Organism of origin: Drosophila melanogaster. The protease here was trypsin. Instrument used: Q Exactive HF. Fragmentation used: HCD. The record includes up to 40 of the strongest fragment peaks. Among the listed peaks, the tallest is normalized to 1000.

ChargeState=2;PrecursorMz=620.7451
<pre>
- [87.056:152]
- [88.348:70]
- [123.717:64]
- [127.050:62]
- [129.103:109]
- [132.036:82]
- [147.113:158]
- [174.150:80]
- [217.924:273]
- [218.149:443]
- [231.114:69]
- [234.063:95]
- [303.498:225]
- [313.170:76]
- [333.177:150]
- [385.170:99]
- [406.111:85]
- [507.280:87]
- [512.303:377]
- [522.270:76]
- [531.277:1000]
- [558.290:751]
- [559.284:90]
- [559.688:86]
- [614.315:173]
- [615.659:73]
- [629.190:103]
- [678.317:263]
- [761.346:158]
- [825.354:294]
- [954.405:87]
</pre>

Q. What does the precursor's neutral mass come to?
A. With 1.00728 as the proton mass, (m/z − 1.00728) × 2 = 1239.476 Da.

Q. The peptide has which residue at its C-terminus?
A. K (lysine).

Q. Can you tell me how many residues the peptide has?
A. Number of residues: 11.

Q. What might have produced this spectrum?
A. GDNEM(ox)M(ox)PTDAK
How sure: very strong

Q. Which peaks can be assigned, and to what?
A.
m/z 147.113: y1
m/z 218.149: y2
m/z 333.177: y3
m/z 531.277: y5
m/z 678.317: y6
m/z 825.354: y7
m/z 954.405: y8
m/z 129.103: y1-H2O
m/z 614.315: y6-CH4SO
m/z 761.346: y7-CH4SO
m/z 385.170: int(PTDA)
m/z 87.056: imm(N)

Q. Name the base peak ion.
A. Peak m/z 531.277 -> y5: the last 5 residues (PTDAK), charge 1+.

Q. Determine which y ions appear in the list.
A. y1, y2, y3, y5, y6, y7 and y8.